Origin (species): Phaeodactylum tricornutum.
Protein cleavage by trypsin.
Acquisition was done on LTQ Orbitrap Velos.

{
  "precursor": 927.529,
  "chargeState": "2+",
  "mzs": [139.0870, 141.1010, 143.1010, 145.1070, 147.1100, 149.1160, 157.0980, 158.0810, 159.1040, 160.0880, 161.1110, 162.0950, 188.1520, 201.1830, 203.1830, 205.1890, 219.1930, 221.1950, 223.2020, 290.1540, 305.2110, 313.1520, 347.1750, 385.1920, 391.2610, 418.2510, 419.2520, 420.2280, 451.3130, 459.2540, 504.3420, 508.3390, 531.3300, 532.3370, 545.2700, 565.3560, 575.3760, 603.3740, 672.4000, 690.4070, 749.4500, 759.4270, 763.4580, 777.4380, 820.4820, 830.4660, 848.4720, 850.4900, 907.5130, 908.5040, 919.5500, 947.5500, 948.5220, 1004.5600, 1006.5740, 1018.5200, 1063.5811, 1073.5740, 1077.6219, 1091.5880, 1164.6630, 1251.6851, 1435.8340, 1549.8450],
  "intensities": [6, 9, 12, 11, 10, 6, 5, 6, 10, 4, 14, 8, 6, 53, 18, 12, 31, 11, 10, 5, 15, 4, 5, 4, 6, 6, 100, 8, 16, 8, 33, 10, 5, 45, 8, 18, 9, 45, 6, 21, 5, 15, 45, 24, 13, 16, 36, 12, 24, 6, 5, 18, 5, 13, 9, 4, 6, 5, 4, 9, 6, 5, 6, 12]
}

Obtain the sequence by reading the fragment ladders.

Precursor (2+) at m/z 927.529: neutral mass 1853.043 Da.

Series: y; read from: C-terminus; start: water plus a proton (19.018):
y1 451.3130: +432.2952 = K(+304.21)
y2 508.3390: +57.0260 = G
y3 565.3560: +57.0170 = G
y5 763.4580: +198.1020 = a mass that would fit P + T
y6 850.4900: +87.0320 = S
y7 907.5130: +57.0230 = G
y8 1006.5740: +99.0610 = V
y9 1077.6219: +71.0479 = A
y10 1164.6630: +87.0411 = S
y11 1251.6851: +87.0221 = S
Remaining mass between the last y ion and MH+: 602.37 = unidentified residues

b series, N-terminal end first, starting from the mass of a proton (1.007):
b1 419.2520: +418.2447 = N with the terminal +304.21
b2 532.3370: +113.0850 = L/I
b3 603.3740: +71.0370 = A
b4 690.4070: +87.0330 = S
b5 777.4380: +87.0310 = S
b6 848.4720: +71.0340 = A
b7 947.5500: +99.0780 = V
b8 1004.5600: +57.0100 = G
b9 1091.5880: +87.0280 = S

Putting the steps together: (+304.21)-NLASSAVGS[198.1020]GGK(+304.21). This is not a full sequence. I and L are not distinguished.

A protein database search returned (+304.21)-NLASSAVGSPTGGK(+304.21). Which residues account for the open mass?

PT accounts for the 198.1020 gap (calc. 198.100).
The whole peptide comes to 1853.047 Da, against 1853.043 measured.

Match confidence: 99%
Assignments: 419.2520 (b1), 532.3370 (b2), 603.3740 (b3), 763.4580 (y5), 848.4720 (b6), 504.3420 (a2), 907.5130 (y7), 777.4380 (b5), 690.4070 (b4), 565.3560 (y3), 947.5500 (b7), 830.4660 (b6-H2O), 451.3130 (y1), 305.2110 (cleaved tag), 759.4270 (b5-H2O), 1004.5600 (b8), 820.4820 (a6), 850.4900 (y6), 508.3390 (y2), 575.3760 (a3), 1091.5880 (b9), 1006.5740 (y8), 391.2610 (a1), 672.4000 (b4-H2O), 1164.6630 (y10), 157.0980 (VG internal), 1073.5740 (b9-H2O), 1251.6851 (y11), 919.5500 (a7), 1077.6219 (y9), 313.1520 (PTGG internal)